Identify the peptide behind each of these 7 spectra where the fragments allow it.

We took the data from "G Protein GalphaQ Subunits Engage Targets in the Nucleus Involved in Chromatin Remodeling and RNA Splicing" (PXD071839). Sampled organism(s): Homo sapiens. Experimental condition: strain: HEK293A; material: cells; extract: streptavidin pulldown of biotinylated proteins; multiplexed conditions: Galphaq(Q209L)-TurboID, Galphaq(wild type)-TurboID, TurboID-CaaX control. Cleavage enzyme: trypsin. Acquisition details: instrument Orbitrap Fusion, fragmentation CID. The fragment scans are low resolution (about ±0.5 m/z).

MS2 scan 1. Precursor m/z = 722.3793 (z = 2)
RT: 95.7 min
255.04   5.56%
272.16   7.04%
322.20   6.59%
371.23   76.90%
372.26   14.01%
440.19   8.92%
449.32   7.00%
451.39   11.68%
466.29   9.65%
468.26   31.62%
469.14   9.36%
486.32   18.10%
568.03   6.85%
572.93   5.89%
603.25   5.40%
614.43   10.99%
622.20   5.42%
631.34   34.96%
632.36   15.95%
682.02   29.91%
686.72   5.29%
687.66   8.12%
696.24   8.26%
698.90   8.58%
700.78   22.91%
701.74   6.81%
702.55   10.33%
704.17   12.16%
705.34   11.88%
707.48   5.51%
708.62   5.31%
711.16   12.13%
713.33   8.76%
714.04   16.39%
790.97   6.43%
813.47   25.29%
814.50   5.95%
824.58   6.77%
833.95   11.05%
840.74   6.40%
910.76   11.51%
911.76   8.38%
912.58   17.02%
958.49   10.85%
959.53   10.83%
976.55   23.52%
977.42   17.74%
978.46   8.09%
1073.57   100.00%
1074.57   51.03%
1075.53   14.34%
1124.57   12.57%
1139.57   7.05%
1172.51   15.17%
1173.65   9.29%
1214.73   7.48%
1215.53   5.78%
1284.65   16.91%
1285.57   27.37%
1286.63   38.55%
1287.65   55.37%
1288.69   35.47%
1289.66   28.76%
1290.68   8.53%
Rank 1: [+304.2071]-YYPTEDVPR
Match probability: 70%
Fragment ions:
| m/z | ion |
|---|---|
| 272.16 | y2 |
| 371.23 | y3 |
| 372.26 | y3 iso1 |
| 440.19 | a1 |
| 468.26 | b1 |
| 469.14 | b1 iso1 |
| 486.32 | y4 |
| 603.25 | a2 |
| 631.34 | b2 |
| 632.36 | b2 iso1 |
| 713.33 | parent-H2O++ |
| 813.47 | y7 |
| 814.50 | y7 iso1 |
| 958.49 | b5 |
| 976.55 | y8 |
| 977.42 | y8 iso1 |
| 1073.57 | b6 |
| 1074.57 | b6 iso1 |
| 1172.51 | b7 |
| 1173.65 | b7 iso1 |

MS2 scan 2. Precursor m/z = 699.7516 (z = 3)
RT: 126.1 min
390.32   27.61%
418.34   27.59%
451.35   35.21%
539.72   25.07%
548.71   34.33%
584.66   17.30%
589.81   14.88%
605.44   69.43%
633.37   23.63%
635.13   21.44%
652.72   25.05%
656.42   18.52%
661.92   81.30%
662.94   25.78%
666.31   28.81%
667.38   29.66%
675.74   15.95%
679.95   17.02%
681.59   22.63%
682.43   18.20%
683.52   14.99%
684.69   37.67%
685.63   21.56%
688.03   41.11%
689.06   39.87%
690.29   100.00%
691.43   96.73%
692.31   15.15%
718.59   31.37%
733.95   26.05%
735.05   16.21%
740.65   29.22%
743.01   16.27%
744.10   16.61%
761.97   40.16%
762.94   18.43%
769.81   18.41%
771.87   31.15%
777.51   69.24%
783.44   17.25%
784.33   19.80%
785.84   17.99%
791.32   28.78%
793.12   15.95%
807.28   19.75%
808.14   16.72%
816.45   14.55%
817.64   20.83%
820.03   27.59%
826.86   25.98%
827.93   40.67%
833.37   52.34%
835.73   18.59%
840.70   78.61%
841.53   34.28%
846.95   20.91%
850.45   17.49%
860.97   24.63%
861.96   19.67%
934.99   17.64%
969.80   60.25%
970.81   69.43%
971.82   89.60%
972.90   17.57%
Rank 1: not identified

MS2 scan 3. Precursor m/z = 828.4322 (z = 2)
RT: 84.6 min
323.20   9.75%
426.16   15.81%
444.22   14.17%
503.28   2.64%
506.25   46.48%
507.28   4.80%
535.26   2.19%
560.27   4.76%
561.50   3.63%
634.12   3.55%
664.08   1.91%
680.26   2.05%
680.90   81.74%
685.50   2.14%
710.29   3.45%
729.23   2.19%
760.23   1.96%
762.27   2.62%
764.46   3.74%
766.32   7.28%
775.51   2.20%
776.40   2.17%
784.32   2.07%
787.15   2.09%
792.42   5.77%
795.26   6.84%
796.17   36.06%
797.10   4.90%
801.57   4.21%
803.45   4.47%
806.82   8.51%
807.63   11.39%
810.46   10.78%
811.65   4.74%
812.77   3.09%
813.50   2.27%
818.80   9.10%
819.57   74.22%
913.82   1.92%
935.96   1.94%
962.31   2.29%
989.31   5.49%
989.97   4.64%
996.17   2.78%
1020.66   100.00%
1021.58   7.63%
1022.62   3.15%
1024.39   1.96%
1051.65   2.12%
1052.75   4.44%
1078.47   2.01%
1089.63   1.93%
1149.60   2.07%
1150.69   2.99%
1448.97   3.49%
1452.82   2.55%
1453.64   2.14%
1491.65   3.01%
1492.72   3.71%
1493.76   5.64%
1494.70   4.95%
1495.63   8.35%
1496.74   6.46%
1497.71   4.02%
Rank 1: unidentified

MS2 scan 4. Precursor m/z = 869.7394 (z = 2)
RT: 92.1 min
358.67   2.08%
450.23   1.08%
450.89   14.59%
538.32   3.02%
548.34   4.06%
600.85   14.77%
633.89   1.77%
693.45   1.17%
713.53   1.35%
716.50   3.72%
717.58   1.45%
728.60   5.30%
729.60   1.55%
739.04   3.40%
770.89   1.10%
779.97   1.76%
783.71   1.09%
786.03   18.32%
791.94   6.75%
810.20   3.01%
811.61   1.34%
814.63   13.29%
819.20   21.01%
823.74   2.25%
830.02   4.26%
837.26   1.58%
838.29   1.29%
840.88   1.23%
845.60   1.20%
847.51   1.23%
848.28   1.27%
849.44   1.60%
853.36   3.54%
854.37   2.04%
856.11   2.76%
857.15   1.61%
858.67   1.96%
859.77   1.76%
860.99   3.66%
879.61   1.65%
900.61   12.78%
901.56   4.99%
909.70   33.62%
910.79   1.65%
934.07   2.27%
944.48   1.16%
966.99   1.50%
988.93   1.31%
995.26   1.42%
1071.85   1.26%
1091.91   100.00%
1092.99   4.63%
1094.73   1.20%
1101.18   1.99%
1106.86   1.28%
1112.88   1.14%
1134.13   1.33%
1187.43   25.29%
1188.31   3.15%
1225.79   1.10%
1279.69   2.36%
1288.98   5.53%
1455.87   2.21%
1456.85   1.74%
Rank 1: none found

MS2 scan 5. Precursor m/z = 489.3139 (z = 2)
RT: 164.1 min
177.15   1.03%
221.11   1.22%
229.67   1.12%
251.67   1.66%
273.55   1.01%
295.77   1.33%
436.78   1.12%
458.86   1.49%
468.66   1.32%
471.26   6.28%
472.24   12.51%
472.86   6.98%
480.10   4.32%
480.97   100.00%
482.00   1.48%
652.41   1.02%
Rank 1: none found

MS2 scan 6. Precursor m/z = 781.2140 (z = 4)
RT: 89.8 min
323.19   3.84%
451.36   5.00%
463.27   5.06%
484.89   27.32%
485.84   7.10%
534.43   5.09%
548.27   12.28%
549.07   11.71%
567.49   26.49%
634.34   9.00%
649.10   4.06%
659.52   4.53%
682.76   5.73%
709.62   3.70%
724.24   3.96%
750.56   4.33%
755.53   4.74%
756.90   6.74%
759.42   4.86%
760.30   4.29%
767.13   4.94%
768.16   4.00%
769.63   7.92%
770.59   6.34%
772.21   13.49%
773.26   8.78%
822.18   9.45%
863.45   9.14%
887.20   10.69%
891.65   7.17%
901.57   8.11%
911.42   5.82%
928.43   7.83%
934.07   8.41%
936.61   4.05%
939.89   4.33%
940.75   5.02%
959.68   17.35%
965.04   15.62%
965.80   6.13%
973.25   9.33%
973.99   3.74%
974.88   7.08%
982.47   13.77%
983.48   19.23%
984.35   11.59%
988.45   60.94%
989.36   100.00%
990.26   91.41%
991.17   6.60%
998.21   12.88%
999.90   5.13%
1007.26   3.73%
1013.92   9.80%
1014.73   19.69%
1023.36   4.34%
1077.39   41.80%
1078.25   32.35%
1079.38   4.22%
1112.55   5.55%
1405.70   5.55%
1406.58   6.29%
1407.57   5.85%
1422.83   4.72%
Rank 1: [+304.2071]-SAPVSTTETEDK[+304.2071]GDVIK[+304.2071]K[+304.2071]
Match probability: 45%
Fragment ions:
| m/z | ion |
|---|---|
| 451.36 | y1 |
| 463.27 | b2 |
| 548.27 | y4++ |
| 634.34 | y6++ |
| 659.52 | b4 |
| 822.18 | y14+++ |
| 887.20 | y16+++ |
| 1013.92 | b14++ |
| 1023.36 | y10++ |
| 1077.39 | b8 |
| 1078.25 | b8 iso1 |
| 1422.83 | b11 |

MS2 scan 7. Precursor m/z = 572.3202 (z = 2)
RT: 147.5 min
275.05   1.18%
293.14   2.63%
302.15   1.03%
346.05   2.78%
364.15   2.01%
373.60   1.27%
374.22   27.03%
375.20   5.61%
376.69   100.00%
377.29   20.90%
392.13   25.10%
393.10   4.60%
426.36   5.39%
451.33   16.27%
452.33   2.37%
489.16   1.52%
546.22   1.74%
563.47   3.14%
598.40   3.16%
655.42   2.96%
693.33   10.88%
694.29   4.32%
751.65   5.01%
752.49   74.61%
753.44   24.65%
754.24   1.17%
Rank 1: unidentified